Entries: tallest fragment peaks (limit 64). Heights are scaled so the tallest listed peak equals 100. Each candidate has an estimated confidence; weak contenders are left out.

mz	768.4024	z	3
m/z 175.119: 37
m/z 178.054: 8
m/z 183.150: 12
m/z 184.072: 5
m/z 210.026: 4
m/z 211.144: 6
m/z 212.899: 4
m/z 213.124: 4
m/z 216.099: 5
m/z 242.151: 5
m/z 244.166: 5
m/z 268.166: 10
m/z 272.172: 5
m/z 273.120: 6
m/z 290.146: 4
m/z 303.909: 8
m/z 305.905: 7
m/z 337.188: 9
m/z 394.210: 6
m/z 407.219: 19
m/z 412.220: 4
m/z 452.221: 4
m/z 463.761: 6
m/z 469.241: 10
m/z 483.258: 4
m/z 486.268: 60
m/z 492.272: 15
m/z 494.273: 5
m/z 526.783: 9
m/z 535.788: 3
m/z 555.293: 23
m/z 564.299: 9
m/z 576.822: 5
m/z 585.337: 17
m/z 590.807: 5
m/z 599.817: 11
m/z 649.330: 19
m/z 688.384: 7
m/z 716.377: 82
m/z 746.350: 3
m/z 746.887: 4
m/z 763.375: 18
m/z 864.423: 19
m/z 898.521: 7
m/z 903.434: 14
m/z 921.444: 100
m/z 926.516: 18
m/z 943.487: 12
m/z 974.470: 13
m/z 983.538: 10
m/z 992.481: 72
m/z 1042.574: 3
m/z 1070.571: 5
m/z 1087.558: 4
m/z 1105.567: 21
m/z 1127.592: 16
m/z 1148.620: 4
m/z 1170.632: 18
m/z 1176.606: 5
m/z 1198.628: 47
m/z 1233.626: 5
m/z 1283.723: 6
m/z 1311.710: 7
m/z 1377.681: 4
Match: TRLDVMPLGSGALAGTNYPVDR
P(correct): 0.99
Modified residues: none | Chemical formula: C99H163N29O32S | Theoretical neutral mass: 2302.1740 Da | Precursor mass error: +4.9 ppm | Cleavages seen: 16 of 21 | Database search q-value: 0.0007 | From protein: Argininosuccinate lyase (argH, A0A0S4KSE4) | Protein's organism: Candidatus Nitrospira | Precursor neutral mass: 2302.185 Da | Stretches of unproven order: T1-D4, Y18-V20
Fragment matches: y1 = 175.119 | y2 = 290.146 | y5 = 649.330 | y6 = 763.375 | y7 = 864.423 | y8 = 921.444 | y9 = 992.481 | y10 = 1105.567 | y11 = 1176.606 | y12 = 1233.626 | y14 = 1377.681 | b4 = 486.268 | b5 = 585.337 | b6 = 716.377 | b7^2+ = 407.219 | b8 = 926.516 | b8^2+ = 463.761 | b9 = 983.538 | b9^2+ = 492.272 | b10 = 1070.571 | b10^2+ = 535.788 | b11 = 1127.592 | b11^2+ = 564.299 | b12 = 1198.628 | b12^2+ = 599.817 | b13 = 1311.710 | y2-NH3 = 273.120 | y6-NH3 = 746.350 | y8-H2O = 903.434 | y8-H2O^2+ = 452.221 | y9-H2O = 974.470 | y10-H2O = 1087.558 | b4-NH3 = 469.241 | b10-H2O^2+ = 526.783 | b11-H2O^2+ = 555.293 | b12-H2O^2+ = 590.807 | a6 = 688.384 | a8 = 898.521 | a10 = 1042.574 | a12 = 1170.632 | a13 = 1283.723 | internal PL-CO = 183.150 | internal PL = 211.144 | internal TN = 216.099 | internal GAL = 242.151 | internal PLG = 268.166 | internal PLGSG = 412.220 | internal PLGSGA = 483.258

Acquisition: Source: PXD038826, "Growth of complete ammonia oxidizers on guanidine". The analysed material came from Candidatus Nitrospira inopinata. Cells lysed in urea/thiourea, reduced with DTT, alkylated with iodoacetamide, trypsin digested, desalted on C18 ZipTips; nanoLC-MS on Q Exactive HF, Orbitrap MS 350-1550 m/z at 120,000 resolution. The proteins had been digested by trypsin. Measured on Q Exactive HF (HCD).